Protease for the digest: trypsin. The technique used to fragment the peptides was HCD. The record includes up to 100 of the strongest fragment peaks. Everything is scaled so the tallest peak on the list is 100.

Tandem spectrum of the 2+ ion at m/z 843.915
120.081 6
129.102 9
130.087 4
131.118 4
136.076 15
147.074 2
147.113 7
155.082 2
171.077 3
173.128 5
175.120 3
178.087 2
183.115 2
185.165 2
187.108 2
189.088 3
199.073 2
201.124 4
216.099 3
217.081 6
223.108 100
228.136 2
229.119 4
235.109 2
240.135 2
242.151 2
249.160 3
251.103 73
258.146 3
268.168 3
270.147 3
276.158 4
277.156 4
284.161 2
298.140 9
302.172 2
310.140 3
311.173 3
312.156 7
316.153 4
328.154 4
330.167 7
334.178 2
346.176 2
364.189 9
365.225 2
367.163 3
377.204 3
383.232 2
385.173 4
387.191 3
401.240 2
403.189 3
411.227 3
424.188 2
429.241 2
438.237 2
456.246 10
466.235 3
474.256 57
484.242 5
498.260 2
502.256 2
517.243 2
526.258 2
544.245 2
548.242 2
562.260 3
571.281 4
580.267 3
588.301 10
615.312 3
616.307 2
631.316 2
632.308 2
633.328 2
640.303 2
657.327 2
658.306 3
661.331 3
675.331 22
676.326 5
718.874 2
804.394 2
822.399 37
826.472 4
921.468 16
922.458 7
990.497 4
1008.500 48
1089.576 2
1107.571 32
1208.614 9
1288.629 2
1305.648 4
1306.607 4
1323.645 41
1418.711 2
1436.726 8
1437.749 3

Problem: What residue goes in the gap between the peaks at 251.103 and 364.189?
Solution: The residue matching the gap of 113.086 is leucine or isoleucine (L/I), residue mass 113.084.

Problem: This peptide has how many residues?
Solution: Number of residues: 15.

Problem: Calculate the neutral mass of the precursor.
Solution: By the relation M = (m/z − 1.00728) × 2, M is 1685.815 Da.

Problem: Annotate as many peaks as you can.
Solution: y1 (147.113) | y2 (276.158) | y3 (377.204) | y4 (474.256) | y5 (588.301) | y6 (675.331) | y7 (822.399) | y8 (921.468) | y9 (1008.500) | y10 (1107.571) | y11 (1208.614) | y12 (1323.645) | y13 (1436.726) | y13^2+ (718.874) | b2 (251.103) | b3 (364.189) | b5 (580.267) | y1-H2O (129.102) | y1-NH3 (130.087) | y2-H2O (258.146) | y4-H2O (456.246) | y6-H2O (657.327) | y6-NH3 (658.306) | y7-H2O (804.394) | y7-NH3^2+ (403.189) | y9-H2O (990.497) | y12-NH3 (1306.607) | y13-H2O (1418.711) | b3-H2O (346.176) | a2 (223.108) | int TV-CO (173.128) | int TV-H2O (183.115) | int VS (187.108) | int N(deam)T-CO (189.088) | int N(deam)T-H2O (199.073) | int TV (201.124) | int N(deam)T (217.081) | int LN(deam) (229.119) | int FS (235.109) | int YL-CO (249.160) | int YL (277.156) | int N(deam)TV-H2O (298.140) | int LN(deam)T-H2O (312.156) | int N(deam)TV (316.153) | int LN(deam)T (330.167) | int SVF (334.178) | immonium F (120.081) | immonium Y (136.076)

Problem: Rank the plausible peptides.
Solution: {"SYLN(deam)TVSVFSNPTEK": 0.99}

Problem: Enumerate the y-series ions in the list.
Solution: y1, y2, y3, y4, y5, y6, y7, y8, y9, y10, y11, y12 and y13.